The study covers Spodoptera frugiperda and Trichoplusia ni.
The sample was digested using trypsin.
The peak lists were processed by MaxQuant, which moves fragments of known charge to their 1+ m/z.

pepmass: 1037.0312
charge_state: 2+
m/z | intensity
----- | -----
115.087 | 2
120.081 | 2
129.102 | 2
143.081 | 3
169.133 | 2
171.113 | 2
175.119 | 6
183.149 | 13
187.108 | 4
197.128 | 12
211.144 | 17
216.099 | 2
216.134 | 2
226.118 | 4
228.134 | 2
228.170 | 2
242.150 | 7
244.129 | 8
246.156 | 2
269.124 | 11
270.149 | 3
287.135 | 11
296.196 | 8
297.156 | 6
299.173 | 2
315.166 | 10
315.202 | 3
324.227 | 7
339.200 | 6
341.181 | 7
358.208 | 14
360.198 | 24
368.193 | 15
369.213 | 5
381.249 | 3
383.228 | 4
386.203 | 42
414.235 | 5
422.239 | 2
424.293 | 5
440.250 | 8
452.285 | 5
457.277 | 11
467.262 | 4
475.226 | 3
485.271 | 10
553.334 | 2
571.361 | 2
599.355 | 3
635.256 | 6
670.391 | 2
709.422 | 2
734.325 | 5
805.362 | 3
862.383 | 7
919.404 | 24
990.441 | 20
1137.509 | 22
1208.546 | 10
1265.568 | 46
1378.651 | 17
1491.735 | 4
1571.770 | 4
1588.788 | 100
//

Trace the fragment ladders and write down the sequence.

For the precursor at m/z 1037.0312 in charge state 2+, the neutral mass is 2072.048 Da.

y series, C-terminal residue first, counted from water plus a proton (19.018):
y1 175.119: +156.101 = R
y2 246.156: +71.037 = A
y3 360.198: +114.042 = N
y4 475.226: +115.028 = D
y5 635.256: +160.030 = C(+57.02)
y6 734.325: +99.069 = V
y7 805.362: +71.037 = A
y8 862.383: +57.021 = G
y9 919.404: +57.021 = G
y10 990.441: +71.037 = A
y11 1137.509: +147.068 = F
y12 1208.546: +71.037 = A
y13 1265.568: +57.022 = G
y14 1378.651: +113.083 = L/I
y15 1491.735: +113.084 = L/I
y16 1588.788: +97.053 = P
The gap from the last y ion to the whole peptide (MH+) is 484.27, which corresponds to an unresolved gap

b series read N-terminus first; origin at a proton (1.007):
b2 143.081: +142.074 = maybe A + A
b3 242.150: +99.069 = V
b5 386.203: +144.053 = a gap that could be G + S
b6 485.271: +99.068 = V

Partial sequence: <gap 142.074>V<gap 144.053>VPLLGAFAGGAVC(cam)DNAR. L = Leu or Ile.

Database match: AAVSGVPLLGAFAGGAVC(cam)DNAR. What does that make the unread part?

AA accounts for the 142.074 gap (calc. 142.074).
SG accounts for the 144.053 gap (calc. 144.053).
Calculated mass 2072.047 Da; observed 2072.048 Da.

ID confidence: 99%
Ion assignments: 115.087 -> a2, 120.081 -> immonium F, 143.081 -> b2, 169.133 -> internal-VP-CO, 171.113 -> internal-AV, 175.119 -> y1, 183.149 -> internal-PL-CO, 187.108 -> internal-VS, 197.128 -> internal-VP, 211.144 -> internal-PL, 226.118 -> internal-VSG-H2O, 228.134 -> internal-GAV, 242.150 -> b3, 244.129 -> internal-VSG, 246.156 -> y2, 315.166 -> internal-AVSG, 324.227 -> internal-PLL, 341.181 -> internal-SGVP, 358.208 -> a5, 360.198 -> y3, 368.193 -> b5-H2O, 381.249 -> internal-PLLG, 386.203 -> b5, 452.285 -> internal-PLLGA, 457.277 -> a6, 467.262 -> b6-H2O, 475.226 -> y4, 485.271 -> b6, 599.355 -> internal-PLLGAF, 635.256 -> y5, 734.325 -> y6, 805.362 -> y7, 862.383 -> y8, 919.404 -> y9, 990.441 -> y10, 1137.509 -> y11, 1208.546 -> y12, 1265.568 -> y13, 1378.651 -> y14, 1491.735 -> y15, 1571.770 -> y16-NH3, 1588.788 -> y16